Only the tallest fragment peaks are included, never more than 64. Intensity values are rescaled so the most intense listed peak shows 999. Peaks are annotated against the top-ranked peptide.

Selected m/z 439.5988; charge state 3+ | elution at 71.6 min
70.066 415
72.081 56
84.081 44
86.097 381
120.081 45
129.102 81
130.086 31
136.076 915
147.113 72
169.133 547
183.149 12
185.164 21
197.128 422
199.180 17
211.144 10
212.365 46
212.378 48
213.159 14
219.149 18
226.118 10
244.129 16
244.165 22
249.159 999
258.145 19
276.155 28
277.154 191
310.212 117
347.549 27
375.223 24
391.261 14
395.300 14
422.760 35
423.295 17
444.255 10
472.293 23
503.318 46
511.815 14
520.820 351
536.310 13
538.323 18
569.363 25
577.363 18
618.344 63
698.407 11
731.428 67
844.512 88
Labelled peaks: 147.11 -> y1 +K; 276.16 -> y2 +E; 375.22 -> y3 +V; 503.32 -> y4 +K; 618.34 -> y5 +D; 731.43 -> y6 +I; 844.51 -> y7 +L; 422.76 -> y7++; 472.29 -> y8++ +V; 520.82 -> y9++ +P; 347.55 -> y9+++; 577.36 -> y10++ +L; 277.15 -> b2 +YL; 129.10 -> y1-H2O; 130.09 -> y1-NH3; 258.15 -> y2-H2O; 511.82 -> y9-H2O++; 249.16 -> a2; 169.13 -> int. PV-CO; 183.15 -> int. LP-CO; 185.16 -> int. VL-CO; 197.13 -> int. PV; 211.14 -> int. LP; 213.16 -> int. VL; 244.13 -> int. DK; 310.21 -> int. LPV; 423.30 -> int. LPVL; 538.32 -> int. PVLID; 70.07 -> immonium P; 72.08 -> immonium V; 84.08 -> immonium K-NH3; 86.10 -> immonium L/I; 136.08 -> immonium Y
Leading candidate: YLPVLIDKVEK
Posterior probability: 99%
Also possible: -
PTMs: none; Calculated monoisotopic mass: 1315.7751 Da; Intensity explained: 95%; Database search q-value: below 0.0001; From protein: assimilatory sulfite reductase (NADPH) (CNAG_05070, J9VNZ3); Residues: 1243-1253

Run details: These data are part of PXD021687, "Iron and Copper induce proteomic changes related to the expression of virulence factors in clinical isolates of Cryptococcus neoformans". The sample was taken from Cryptococcus neoformans VNI. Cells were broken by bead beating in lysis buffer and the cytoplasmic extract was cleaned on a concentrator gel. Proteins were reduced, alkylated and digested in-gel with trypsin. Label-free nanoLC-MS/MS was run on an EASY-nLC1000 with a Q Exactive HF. Sample conditions: strain: clinical isolate 2807 (VNI); material: cytoplasmic protein extract of yeast cells; medium: minimal medium. Protease: trypsin. Which instrument? Q Exactive HF.